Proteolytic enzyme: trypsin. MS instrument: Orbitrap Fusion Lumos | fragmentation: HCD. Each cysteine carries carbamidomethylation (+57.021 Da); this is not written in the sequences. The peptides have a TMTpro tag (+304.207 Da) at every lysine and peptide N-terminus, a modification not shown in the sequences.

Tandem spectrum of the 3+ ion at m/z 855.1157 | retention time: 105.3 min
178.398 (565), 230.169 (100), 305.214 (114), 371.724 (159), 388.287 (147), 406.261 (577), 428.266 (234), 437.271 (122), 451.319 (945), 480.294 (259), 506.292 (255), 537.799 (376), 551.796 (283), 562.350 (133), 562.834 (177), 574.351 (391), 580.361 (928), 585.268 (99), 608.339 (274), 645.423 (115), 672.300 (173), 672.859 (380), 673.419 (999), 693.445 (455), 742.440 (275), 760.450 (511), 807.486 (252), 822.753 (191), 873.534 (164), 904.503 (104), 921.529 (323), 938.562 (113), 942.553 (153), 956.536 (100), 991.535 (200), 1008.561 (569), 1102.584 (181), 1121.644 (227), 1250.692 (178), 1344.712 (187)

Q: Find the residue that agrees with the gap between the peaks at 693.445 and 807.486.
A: The two peaks differ by 114.041; this matches asparagine (N), residue mass 114.043.

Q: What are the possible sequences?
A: TPAVSIS[Phospho]CLELSNNLEK - high

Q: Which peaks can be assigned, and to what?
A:
451.319: y(1) +K
580.361: y(2) +E
693.445: y(3) +L
807.486: y(4) +N
921.529: y(5) +N
1008.561: y(6) +S
1121.644: y(7) +L
1250.692: y(8) +E
406.261: b(1) +T
574.351: b(3) +PA
673.419: b(4) +V
760.450: b(5) +S
873.534: b(6) +I
562.350: y(2)-H2O
904.503: y(5)-NH3
991.535: y(6)-NH3
742.440: b(5)-H2O
942.553: b(7)-H3PO4
1102.584: b(8)-H3PO4
1344.712: b(10)-H3PO4
645.423: a(4)
305.214: whole tag

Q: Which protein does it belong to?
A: Proton-coupled zinc antiporter SLC30A1 (SLC30A1, Q9Y6M5), residues 462 to 478.